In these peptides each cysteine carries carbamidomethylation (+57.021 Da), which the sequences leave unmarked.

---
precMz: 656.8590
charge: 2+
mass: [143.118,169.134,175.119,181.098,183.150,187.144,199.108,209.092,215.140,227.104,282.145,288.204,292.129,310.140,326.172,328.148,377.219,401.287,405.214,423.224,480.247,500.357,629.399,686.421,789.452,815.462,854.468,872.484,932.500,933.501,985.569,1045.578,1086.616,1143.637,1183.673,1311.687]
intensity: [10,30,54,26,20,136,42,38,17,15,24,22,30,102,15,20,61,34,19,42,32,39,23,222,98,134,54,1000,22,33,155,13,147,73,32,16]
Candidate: EPTIGEGEVLIR 0.99
Monoisotopic mass: 1311.7034 Da; Precursor mass error: +0.0 ppm; Intensity explained: 83%; Bond coverage: 11 of 11; From protein: Synaptic vesicle membrane protein VAT-1 homolog-like isoform X1 (LOC113503902, A0A7E5WMD6); Position in protein: 69-80; Organism: Trichoplusia ni; Observed mass: 1311.703 Da; Order not shown by the fragments: none
Assigned peaks:
y8	872.484
y6	686.421
y9	985.569
y10	1086.616
int. TI-CO	187.144
y7	815.462
b3-H2O	310.140
y8-H2O	854.468
y1	175.119
b4-H2O	423.224
a2	199.108
y4	500.357
b2-H2O	209.092
y3	401.287
b5-H2O	480.247
y11	1183.673
y5	629.399
y2	288.204
b3	328.148
int. TI	215.140
b2	227.104

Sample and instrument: The study's record names Spodoptera frugiperda and Trichoplusia ni. Sample conditions: strain: High Five; material: cells; extract: tryptic peptides, high pH reversed-phase prefractionated; method: MaxQuant Andromeda peak list, HCD FTMS. Digested with trypsin. These are deconvoluted peaks, so an ion of higher charge, the precursor included, can appear at its 1+ m/z.